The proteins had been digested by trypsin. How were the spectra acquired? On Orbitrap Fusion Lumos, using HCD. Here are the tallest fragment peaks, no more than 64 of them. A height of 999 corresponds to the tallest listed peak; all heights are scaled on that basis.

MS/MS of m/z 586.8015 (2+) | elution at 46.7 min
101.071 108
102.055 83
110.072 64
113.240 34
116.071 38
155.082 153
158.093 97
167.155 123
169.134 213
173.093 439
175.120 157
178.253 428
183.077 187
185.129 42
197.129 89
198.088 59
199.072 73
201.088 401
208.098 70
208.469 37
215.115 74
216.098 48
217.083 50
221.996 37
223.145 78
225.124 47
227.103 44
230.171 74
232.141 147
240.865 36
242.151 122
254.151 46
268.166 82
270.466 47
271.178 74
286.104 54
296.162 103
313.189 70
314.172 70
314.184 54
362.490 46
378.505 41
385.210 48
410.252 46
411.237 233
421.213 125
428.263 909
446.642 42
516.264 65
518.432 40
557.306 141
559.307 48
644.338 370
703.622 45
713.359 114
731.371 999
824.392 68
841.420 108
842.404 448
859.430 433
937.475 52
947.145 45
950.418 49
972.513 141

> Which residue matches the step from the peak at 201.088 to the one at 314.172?
A gap of 113.084 fits leucine or isoleucine (L/I), residue mass 113.084.

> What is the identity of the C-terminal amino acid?
Arginine, symbol R.

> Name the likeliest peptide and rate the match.
EALQSSEPVGR (confident, 99%)

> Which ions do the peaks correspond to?
101.07 [imm. Q], 102.06 [a1], 158.09 [y1-NH3], 169.13 [PV-CO internal], 173.09 [a2], 175.12 [y1], 183.08 [b2-H2O], 185.13 [AL internal], 197.13 [PV internal], 198.09 [QS-H2O internal], 199.07 [SE-H2O internal], 201.09 [b2], 215.12 [y2-NH3], 216.10 [QS internal], 217.08 [SE internal], 227.10 [EP internal], 232.14 [y2], 242.15 [LQ internal], 254.15 [PVG internal], 296.16 [b3-H2O], 313.19 [ALQ internal], 314.17 [b3], 314.18 [y3-NH3], 410.25 [y4-H2O], 411.24 [y4-NH3], 421.21 [y8-H2O^2], 428.26 [y4], 557.31 [y5], 644.34 [y6], 713.36 [y7-H2O], 731.37 [y7], 841.42 [y8-H2O], 859.43 [y8], 972.51 [y9]

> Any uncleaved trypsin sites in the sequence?
No.